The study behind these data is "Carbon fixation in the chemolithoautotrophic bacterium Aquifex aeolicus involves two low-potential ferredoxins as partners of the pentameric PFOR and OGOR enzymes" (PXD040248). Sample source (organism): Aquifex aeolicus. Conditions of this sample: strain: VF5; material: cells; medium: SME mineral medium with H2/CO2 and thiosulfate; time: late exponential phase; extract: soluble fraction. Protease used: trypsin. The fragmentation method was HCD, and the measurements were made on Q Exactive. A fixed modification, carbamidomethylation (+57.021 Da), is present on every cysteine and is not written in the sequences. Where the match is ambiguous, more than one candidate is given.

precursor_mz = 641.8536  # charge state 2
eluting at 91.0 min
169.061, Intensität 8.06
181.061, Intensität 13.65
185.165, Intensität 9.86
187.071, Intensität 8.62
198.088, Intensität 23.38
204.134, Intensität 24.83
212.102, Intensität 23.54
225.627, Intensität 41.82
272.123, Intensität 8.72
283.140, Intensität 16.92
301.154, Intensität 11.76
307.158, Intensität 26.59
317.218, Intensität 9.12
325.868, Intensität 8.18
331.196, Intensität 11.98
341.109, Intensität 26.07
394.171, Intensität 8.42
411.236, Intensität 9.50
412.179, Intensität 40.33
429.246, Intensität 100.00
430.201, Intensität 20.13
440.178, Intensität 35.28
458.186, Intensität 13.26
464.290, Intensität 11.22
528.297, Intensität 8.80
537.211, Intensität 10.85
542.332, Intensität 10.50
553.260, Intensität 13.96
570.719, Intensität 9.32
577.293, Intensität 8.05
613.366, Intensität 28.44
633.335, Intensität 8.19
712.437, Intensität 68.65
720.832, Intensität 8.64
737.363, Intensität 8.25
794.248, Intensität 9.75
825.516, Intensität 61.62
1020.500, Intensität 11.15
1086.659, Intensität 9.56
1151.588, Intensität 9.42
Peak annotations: 429.246 = y4, 542.332 = y5, 613.366 = y6, 712.437 = y7, 825.516 = y8, 187.071 = b2, 458.186 = b5, 411.236 = y4-H2O, 169.061 = b2-H2O, 341.109 = b4-H2O, 440.178 = b5-H2O, 553.260 = b6-H2O, 633.335 = precursor-NH3^2, 212.102 = internal PN, 272.123 = internal DGV, 283.140 = internal PNA
Peptide: EGDGVIVALPNAK
Match confidence: almost certain, 99%
Modifications: none
Elemental formula: C56H95N15O19
Calculated mass: 1281.6929 Da
Error: -0.2 ppm
Cleavages seen: 6 of 12
Protein match: Phenylalanine--tRNA ligase beta subunit (pheT, O67620)
Position in protein: 86-98
Order not fixed by the main ion series: E1-G2, D3-V5, P10-K13